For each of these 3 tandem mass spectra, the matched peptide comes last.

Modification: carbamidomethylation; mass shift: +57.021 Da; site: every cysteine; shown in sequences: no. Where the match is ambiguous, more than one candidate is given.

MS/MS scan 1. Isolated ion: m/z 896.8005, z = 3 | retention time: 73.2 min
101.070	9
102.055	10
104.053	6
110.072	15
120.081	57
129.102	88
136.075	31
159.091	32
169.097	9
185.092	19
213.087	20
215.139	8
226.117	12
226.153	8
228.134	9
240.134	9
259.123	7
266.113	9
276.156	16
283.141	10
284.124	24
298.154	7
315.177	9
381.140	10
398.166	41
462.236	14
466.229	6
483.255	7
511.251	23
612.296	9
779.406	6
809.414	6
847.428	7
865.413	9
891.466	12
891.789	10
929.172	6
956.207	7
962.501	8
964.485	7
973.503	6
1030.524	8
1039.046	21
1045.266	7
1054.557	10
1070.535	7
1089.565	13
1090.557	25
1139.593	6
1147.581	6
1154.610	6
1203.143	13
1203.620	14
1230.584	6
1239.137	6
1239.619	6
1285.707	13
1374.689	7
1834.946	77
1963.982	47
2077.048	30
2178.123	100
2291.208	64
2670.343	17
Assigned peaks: 101.07 (immonium Q), 102.06 (immonium E), 104.05 (immonium M), 120.08 (immonium F), 159.09 (immonium W), 169.10 (PA internal), 185.09 (a(2)), 213.09 (b(2)), 215.14 (IT internal), 228.13 (NI internal), 266.11 (b(3)-H2O), 276.16 (y(2)), 283.14 (PAN internal), 284.12 (b(3)), 381.14 (b(4)-NH3), 398.17 (b(4)), 462.24 (y(3)), 483.26 (a(5)), 511.25 (b(5)), 612.30 (b(6)), 847.43 (y(7)), 973.50 (y(16)-H2O++), 1030.52 (y(17)-NH3++), 1039.05 (y(17)++), 1089.57 (y(18)++), 1090.56 (y(9)-NH3), 1834.95 (y(15)), 1963.98 (y(16)), 2178.12 (y(18)), 2291.21 (y(19))
Matches:
1) DPANITLEPMEIRTFLASVQWKE, 90%
Modified residues: none
Source protein: Lysosomal alpha-mannosidase (MAN2B1, O00754)

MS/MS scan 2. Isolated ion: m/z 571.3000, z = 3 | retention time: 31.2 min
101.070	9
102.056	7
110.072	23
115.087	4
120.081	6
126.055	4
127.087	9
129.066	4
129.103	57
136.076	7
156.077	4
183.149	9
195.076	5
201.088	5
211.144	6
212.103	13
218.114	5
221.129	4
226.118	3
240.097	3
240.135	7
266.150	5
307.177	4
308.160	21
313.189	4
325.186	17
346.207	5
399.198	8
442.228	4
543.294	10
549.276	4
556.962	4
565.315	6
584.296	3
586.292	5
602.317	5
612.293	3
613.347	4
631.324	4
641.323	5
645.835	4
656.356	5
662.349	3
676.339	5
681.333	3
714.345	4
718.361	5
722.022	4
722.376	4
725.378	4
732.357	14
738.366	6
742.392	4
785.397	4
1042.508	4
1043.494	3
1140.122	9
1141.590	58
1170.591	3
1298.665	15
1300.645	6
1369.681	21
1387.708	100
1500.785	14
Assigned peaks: 101.07 (immonium Q), 102.06 (immonium E), 195.08 (b(2)-NH3), 201.09 (y(2)-NH3), 212.10 (b(2)), 218.11 (y(2)), 307.18 (b(3)-H2O), 308.16 (b(3)-NH3), 313.19 (PSK internal), 325.19 (b(3)), 346.21 (y(3)), 442.23 (PSKE internal), 586.29 (y(5)-NH3), 602.32 (y(10)++), 645.84 (y(11)++), 714.35 (y(6)-H2O), 732.36 (y(6)), 742.39 (y(13)-NH3++), 1369.68 (y(12)-H2O), 1387.71 (y(12)), 1500.79 (y(13))
Matches:
1) NPLPSKETIEQEKQA, 99%
Modified residues: none
Source protein: Thymosin beta-4 (TMSB4X, P62328)

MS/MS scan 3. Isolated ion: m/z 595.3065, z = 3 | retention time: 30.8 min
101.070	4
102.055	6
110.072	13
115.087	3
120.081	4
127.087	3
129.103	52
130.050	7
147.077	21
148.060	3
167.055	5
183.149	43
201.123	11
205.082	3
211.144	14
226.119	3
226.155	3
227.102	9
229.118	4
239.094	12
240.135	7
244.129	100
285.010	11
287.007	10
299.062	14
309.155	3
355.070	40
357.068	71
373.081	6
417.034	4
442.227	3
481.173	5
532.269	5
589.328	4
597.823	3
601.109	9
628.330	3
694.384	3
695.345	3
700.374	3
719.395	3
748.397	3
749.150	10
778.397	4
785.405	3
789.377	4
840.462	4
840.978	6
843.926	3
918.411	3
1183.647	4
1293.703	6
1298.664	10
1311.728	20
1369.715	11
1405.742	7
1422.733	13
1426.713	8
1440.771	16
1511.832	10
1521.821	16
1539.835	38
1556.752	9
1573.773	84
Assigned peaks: 101.07 (immonium Q), 102.06 (immonium E), 130.05 (y(1)-H2O), 148.06 (y(1)), 183.15 (a(2)), 205.08 (y(2)), 211.14 (b(2)), 442.23 (PSKE internal), 532.27 (y(5)), 695.35 (y(12)++), 789.38 (y(7)), 843.93 (y(15)++), 918.41 (y(8)), 1556.75 (y(14)-NH3), 1573.77 (y(14))
Matches:
1) PLPSKETIEQEKQAGE, 90%
Modified residues: none
Source protein: Thymosin beta-4 (TMSB4X, P62328)

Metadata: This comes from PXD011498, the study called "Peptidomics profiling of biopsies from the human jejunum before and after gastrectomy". Organism of origin: Homo sapiens. Protease: none. Measurements were performed with Q Exactive as the instrument.